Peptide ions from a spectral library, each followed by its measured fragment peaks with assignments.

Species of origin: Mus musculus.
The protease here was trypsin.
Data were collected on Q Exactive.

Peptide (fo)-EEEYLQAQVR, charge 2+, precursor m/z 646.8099
(101.071,30) <Imm-Q>, (102.055,62) <Imm-E>
(110.071,16), (112.087,9) <Imm-R-NH3>
(120.081,47), (123.376,10)
(127.087,12), (129.102,47)
(130.050,12) <a1>, (134.019,7)
(136.076,75) <Imm-Y>, (158.045,9) <b1>
(158.091,12) <y1-NH3>, (159.091,12)
(173.128,10), (175.119,100) <y1>
(210.026,12), (219.077,16)
(241.082,31), (251.102,13)
(259.092,14) <a2>, (269.077,13) <b2-H2O>
(274.186,18) <y2>, (276.835,9)
(287.086,47) <b2>, (290.881,8)
(346.136,11), (352.113,9)
(402.242,14) <y3>, (416.129,82) <b3>
(435.261,12), (442.275,51)
(473.282,76) <y4>, (572.143,10)
(588.341,16), (601.340,70) <y5>
(611.321,9), (627.299,12)
(700.346,8), (714.426,93) <y6>
(756.426,10), (757.432,11)
(786.408,9), (877.477,54) <y7>
(915.440,10), (931.479,12)
How sure: 90%

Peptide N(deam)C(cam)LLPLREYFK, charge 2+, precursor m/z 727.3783
(120.081,10) <Imm-F>, (129.102,12) <y1-H2O>
(130.086,14) <y1-NH3>, (133.061,18)
(133.086,13), (136.076,10) <Imm-Y>
(147.113,20) <y1>, (159.075,4)
(159.090,2), (175.119,6)
(177.112,5), (179.048,6)
(185.054,2), (199.179,3)
(203.047,2), (207.075,3)
(230.057,3), (246.126,4) <internal C(cam)L-CO>
(248.070,19) <a2>, (270.144,3)
(274.122,5) <internal C(cam)L>, (275.081,5)
(276.065,88) <b2>, (276.169,2) <y2-H2O>
(294.181,12) <y2>, (298.140,35)
(312.178,3), (343.141,2)
(361.154,7) <a3>, (365.159,2)
(371.136,2) <b3-H2O>, (387.204,2) <internal C(cam)LL>
(388.165,4), (389.148,51) <b3>
(393.153,2), (457.246,3) <y3>
(459.244,3), (474.239,6) <a4>
(476.769,4) <y7++>, (496.322,3)
(502.233,5) <b4>, (533.307,3) <y8++>
(556.217,2), (587.302,2)
(631.355,2), (669.865,7) <y10++>
(718.860,3) <precursor-NH3++>, (734.370,3)
(742.386,3) <y5>, (806.420,4) <internal PLREYF>
(817.405,3), (824.428,10)
(855.474,3) <y6>, (934.515,5) <y7-H2O>
(935.504,7) <y7-NH3>, (952.523,100) <y7>
(997.513,5) <b8>, (1065.607,21) <y8>
(1132.579,4) <a9>, (1160.573,8) <b9>
(1178.690,13) <y9>, (1279.649,5) <a10>
(1307.651,8) <b10>, (1308.630,4)
How sure: 99%